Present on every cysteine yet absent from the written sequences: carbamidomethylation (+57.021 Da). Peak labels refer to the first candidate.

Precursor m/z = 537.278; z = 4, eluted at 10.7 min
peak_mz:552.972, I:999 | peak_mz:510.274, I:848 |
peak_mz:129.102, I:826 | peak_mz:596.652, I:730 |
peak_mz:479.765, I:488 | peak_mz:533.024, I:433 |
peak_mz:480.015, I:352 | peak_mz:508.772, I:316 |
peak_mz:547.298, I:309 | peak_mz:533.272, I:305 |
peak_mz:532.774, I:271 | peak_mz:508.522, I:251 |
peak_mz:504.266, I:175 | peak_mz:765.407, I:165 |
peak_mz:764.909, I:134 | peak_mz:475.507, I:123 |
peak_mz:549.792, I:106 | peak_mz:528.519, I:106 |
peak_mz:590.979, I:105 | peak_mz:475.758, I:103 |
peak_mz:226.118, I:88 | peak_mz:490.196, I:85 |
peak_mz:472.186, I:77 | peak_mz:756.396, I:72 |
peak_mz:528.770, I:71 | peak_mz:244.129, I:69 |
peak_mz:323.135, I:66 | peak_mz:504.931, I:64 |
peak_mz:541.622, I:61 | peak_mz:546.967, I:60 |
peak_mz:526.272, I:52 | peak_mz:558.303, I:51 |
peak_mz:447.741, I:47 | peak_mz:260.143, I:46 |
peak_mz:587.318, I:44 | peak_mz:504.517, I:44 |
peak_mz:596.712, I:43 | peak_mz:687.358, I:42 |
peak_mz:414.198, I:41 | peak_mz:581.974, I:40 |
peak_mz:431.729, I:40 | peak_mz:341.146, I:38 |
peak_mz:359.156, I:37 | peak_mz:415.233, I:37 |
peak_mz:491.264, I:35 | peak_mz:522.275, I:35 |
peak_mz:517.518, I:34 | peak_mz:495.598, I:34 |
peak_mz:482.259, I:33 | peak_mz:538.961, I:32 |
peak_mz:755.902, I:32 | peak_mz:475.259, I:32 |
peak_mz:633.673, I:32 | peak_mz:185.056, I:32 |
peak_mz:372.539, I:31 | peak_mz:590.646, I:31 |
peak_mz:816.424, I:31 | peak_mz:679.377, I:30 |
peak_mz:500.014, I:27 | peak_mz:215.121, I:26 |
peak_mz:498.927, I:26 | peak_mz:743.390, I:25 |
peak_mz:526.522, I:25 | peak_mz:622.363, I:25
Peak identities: 244.129 int. DK; 260.143 int. KM; 341.146 b3-18; 359.156 b3; 372.539 y11^3; 415.233 y12^3; 431.729 y9^2; 447.741 y17^4; 472.186 b4-18; 479.765 y18^4; 480.015 y18^4 iso1; 490.196 b4; 491.264 y14^3; 508.522 y19^4; 508.772 y19^4 iso1; 510.274 y15^3; 532.774 parent-18^4; 533.024 parent-17^4; 533.272 parent-17^4 iso1; 549.792 y11-17^2; 552.972 y16^3; 558.303 y11^2; 596.652 y17^3; 679.377 y13^2; 755.902 y15-18^2; 756.396 y15-17^2; 764.909 y15^2; 765.407 y15^2 iso1
Best match: DDKMKGNNKPRAGSTTGRGR 90%
Modifications: none | Share of listed intensity explained: 68% | Bonds covered: 10 of 19 | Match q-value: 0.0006 | From protein: Protein PRRC2C-like (LOC113493000, A0A7E5VE28) | Protein positions: 1174-1193 | Order not fixed by the main ion series: P10-R11, A12-R20

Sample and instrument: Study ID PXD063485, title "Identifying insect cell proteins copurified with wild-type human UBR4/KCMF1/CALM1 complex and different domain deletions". Sample origin: Trichoplusia ni. For digestion, Asp-N was used. The spectra come from Orbitrap Exploris 480, and fragmentation was by HCD.